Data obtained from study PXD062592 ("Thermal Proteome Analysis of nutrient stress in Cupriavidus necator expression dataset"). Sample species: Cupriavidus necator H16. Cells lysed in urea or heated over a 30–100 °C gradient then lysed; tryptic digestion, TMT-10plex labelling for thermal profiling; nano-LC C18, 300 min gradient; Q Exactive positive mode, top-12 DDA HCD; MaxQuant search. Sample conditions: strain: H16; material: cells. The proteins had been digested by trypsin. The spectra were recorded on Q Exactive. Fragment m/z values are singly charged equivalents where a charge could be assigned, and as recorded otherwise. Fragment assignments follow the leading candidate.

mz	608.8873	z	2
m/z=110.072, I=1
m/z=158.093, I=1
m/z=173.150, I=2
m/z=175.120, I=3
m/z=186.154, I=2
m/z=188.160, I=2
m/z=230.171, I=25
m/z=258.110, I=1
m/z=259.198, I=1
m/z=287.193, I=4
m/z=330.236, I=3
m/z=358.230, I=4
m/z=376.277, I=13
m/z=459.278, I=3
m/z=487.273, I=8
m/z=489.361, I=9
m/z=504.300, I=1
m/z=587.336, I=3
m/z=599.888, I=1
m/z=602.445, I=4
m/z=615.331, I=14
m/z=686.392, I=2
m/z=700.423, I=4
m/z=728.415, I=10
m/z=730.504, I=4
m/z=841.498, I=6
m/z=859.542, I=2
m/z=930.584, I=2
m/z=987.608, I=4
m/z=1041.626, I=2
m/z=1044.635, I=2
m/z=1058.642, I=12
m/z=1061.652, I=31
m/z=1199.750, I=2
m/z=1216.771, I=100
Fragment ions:
ion	m/z
y1	376.277
y2	489.361
y3	602.445
y4	730.504
y5	859.542
y6	930.584
b1	287.193
b2	358.230
b3	487.273
b4	615.331
b5	728.415
b6	841.498
a1	259.198
a2	330.236
a3	459.278
a4	587.336
a5	700.423
precursor-H2O++	599.888
precursor	1216.771
cleaved tag	230.171
Peptide: [TMT6plex]-GAEQILK[TMT6plex]
Chance of being right: 0.99
Modifications: a TMT 6/10/11-plex tag on the N-terminus and a TMT 6/10/11-plex tag on K7 | Calculated mass: 1215.7593 Da | Bond coverage: 6 of 6 | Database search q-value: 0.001 | From protein: ATP synthase subunit b (atpF, Q0K5M3)